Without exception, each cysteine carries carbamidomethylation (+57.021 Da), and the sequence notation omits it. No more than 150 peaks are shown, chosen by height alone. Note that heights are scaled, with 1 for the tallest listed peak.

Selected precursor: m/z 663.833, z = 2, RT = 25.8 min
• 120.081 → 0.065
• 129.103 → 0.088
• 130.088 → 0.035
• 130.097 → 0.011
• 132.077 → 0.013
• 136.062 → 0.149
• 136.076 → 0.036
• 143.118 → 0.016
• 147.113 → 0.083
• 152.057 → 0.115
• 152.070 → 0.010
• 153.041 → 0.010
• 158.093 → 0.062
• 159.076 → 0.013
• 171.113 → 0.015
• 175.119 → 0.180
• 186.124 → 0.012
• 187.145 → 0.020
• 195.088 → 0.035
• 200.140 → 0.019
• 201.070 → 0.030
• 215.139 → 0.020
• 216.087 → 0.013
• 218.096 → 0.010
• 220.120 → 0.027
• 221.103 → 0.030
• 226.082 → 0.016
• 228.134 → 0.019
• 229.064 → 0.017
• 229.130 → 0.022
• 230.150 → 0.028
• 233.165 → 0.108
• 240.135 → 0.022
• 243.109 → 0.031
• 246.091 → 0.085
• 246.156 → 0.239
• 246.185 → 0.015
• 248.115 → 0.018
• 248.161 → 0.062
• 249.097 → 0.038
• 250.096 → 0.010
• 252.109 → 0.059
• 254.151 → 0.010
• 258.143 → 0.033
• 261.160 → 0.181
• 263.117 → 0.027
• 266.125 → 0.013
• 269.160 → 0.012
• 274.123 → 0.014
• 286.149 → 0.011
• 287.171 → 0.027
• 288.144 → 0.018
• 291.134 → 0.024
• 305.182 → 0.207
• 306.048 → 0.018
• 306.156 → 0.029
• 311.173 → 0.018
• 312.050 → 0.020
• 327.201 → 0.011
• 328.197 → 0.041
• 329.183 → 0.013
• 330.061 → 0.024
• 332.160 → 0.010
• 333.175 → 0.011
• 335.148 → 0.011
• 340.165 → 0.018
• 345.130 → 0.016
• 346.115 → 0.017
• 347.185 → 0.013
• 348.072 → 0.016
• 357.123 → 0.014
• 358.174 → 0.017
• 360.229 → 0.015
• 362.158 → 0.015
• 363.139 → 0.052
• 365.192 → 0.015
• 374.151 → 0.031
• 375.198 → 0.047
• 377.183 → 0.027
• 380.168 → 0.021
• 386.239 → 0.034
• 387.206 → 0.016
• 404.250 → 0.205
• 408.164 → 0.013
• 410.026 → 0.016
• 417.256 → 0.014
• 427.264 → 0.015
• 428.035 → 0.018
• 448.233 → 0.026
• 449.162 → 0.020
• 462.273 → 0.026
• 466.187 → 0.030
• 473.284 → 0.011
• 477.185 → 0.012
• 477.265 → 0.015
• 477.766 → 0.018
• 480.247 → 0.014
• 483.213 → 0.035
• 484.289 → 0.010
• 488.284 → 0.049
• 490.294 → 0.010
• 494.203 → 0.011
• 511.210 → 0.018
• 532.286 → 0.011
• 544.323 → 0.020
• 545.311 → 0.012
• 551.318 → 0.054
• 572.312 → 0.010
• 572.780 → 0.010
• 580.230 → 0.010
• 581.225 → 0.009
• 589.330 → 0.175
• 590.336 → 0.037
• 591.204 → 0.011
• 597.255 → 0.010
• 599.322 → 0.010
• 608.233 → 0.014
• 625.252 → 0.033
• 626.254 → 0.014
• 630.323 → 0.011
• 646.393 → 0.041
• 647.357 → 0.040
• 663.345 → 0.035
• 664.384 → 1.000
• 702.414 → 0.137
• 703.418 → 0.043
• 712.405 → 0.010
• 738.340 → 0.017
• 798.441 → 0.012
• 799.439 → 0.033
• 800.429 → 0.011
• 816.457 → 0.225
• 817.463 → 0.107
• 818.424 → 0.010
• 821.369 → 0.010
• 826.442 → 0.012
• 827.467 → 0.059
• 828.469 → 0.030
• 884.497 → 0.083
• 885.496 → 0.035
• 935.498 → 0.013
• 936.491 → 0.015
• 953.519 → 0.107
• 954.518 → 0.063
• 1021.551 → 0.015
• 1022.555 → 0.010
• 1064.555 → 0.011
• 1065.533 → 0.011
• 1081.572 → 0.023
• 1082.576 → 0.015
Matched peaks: 175.12 [y1 +R], 246.16 [y2 +A], 375.20 [y3 +E], 488.28 [y4 +I], 589.33 [y5 +T], 702.41 [y6 +I], 816.46 [y7 +N], 953.52 [y8 +H], 477.27 [y8²⁺], 1081.57 [y9 +Q], 246.09 [b2 +MN], 374.15 [b3 +Q], 511.21 [b4 +H], 625.25 [b5 +N], 738.34 [b6 +I], 158.09 [y1-NH3], 229.13 [y2-NH3], 358.17 [y3-NH3], 572.31 [y5-NH3], 798.44 [y7-H2O], 799.44 [y7-NH3], 935.50 [y8-H2O], 936.49 [y8-NH3], 1064.56 [y9-NH3], 532.29 [y9-H2O²⁺], 229.06 [b2-NH3], 357.12 [b3-NH3], 608.23 [b5-NH3], 821.37 [b7-H2O], 218.10 [a2], 483.21 [a4], 597.26 [a5], 311.17 [int. NIT-H2O], 329.18 [int. NIT], 365.19 [int. HNI], 380.17 [int. NQH], 477.77 [y8²⁺ isotope], 590.34 [y5 isotope], 626.25 [b5 isotope], 703.42 [y6 isotope], 817.46 [y7 isotope], 954.52 [y8 isotope], 1082.58 [y9 isotope]
Putative peptide: MNQHNITIEAR (prob. 99%)
Modified residues: none
Calculated mass: 1325.6510 Da
Matched intensity: 32%
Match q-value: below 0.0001
Protein: Acetolactate synthase isozyme II small subunit (ilvM, B4F1U1)
Residues: 1-11
Precursor neutral mass: 1325.651 Da
Order not shown by the fragments: M1-N2

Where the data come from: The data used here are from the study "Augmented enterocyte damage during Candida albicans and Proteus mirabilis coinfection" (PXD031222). Organisms in this study: Candida albicans and Proteus mirabilis HI4320. Experimental condition: strain: HI4320; medium: KBM cell culture medium; treatment: none (unconditioned medium); time: 5 h. The peptides come from proteins digested with trypsin. Tandem mass spectra were obtained on Q Exactive HF.